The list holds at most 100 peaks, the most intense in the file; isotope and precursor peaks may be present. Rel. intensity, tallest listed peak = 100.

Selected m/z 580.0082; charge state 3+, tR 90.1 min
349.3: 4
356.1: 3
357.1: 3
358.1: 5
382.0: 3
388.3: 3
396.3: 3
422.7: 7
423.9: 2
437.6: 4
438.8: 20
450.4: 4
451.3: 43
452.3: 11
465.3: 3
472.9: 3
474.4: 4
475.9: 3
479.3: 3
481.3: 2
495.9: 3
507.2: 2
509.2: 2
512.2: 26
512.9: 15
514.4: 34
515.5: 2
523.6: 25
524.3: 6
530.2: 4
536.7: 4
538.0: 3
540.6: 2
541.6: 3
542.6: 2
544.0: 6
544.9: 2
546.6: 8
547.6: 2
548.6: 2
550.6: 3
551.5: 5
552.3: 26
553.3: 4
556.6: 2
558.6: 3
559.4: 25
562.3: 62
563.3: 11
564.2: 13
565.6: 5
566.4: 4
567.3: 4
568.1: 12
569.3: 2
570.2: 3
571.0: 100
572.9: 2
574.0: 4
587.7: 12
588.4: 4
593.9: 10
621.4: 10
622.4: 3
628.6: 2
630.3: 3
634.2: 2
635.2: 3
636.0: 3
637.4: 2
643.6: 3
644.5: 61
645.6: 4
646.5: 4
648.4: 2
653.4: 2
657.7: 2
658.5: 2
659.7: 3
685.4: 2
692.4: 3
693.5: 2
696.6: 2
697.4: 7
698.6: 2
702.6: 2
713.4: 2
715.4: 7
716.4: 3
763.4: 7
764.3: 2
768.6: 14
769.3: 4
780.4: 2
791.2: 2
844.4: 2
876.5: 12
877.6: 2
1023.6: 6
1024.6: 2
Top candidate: (tmtpro)-FPVDIFYTK(tmtpro) [very high]
PTMs: a TMTpro tag on the N-terminus and a TMTpro tag on K9
Monoisotopic mass: 1736.9998 Da
Share of listed intensity explained: 30%
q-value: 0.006
Organism: Homo sapiens
Precursor neutral mass: 1737.003 Da
Residues whose order the peaks leave open: F1-V3
Peaks accounted for:
y1	451.3
y2	552.3
y3	715.4
b3	648.4
b4	763.4
b5	876.5
b5++	438.8
b6	1023.6
b6++	512.2
b7++	593.9
b8++	644.5
y3-H2O	697.4
y2 M+1	553.3
y3-H2O M+1	698.6
y3 M+1	716.4
b4 M+1	764.3
b5 M+1	877.6
b6 M+1	1024.6

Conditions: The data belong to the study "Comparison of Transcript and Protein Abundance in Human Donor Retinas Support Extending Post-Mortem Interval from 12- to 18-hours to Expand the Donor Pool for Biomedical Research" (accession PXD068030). Biological source: Homo sapiens. Recorded for this sample: material: retina (macular punch inferior to fovea); mixed in multiplex: post-mortem interval 12 h and 18 h, 7 donors; fraction: high pH fraction 35% acetonitrile. Protein cleavage by trypsin. Fragment spectra were generated by CID and measured on Orbitrap Eclipse. Fragment m/z values are accurate only to about 0.5.